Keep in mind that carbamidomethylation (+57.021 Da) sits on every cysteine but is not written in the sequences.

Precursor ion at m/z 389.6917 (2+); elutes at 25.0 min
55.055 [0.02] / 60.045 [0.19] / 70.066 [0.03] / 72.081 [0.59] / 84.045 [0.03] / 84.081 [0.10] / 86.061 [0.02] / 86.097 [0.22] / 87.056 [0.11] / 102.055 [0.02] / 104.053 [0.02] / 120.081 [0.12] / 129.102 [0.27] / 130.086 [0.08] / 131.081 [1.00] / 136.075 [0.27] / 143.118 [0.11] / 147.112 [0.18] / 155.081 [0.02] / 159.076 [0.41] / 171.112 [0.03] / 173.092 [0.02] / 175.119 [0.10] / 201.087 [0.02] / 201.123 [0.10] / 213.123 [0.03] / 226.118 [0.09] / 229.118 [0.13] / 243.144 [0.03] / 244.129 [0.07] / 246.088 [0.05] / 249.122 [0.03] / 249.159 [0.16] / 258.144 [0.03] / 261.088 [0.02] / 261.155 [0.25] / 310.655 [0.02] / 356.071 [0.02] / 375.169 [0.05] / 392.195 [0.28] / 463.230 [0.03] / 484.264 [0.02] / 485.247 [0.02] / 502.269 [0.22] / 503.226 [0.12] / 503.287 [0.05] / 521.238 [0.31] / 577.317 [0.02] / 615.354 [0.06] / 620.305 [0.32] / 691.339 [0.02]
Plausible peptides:
1. SAVEMNK (prob. 99%)
Elemental formula: C31H55N9O12S
Precursor mass error: -0.3 ppm
Matched intensity: 75%
Cleavages seen: 6 of 6
Residues the ladder does not order: none
Peak assignments:
- a2, 131.081
- V immonium, 72.081
- b2, 159.076
- y5, 620.305
- y4, 521.238
- y3, 392.195
- y1-H2O, 129.102
- y2, 261.155
- a1, 60.045
- y1, 147.112
- int VE, 229.118
- y4-H2O, 503.226
- N immonium, 87.056
- int AV-CO, 143.118
- K-NH3 immonium, 84.081
- int VE-CO, 201.123
- y1-NH3, 130.086
- y2-NH3, 244.129
- y3-NH3, 375.169
- int MN, 246.088
- y2-H2O, 243.144
- b3, 258.144
- int AV, 171.112
- E-H2O immonium, 84.045
- y6, 691.339
- E immonium, 102.055
- y5²⁺, 310.655
- M immonium, 104.053
- int EM, 261.088

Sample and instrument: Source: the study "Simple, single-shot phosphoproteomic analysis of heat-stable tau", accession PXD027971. Species in the dataset: Macaca mulatta and Rattus norvegicus. Conditions of this sample: material: dorsolateral prefrontal cortex; time: 25.3 years of age; age group: aged; extract: heat-stable fraction, total lysate (unenriched). The proteins were cleaved with trypsin. What were the spectra measured on? Q Exactive.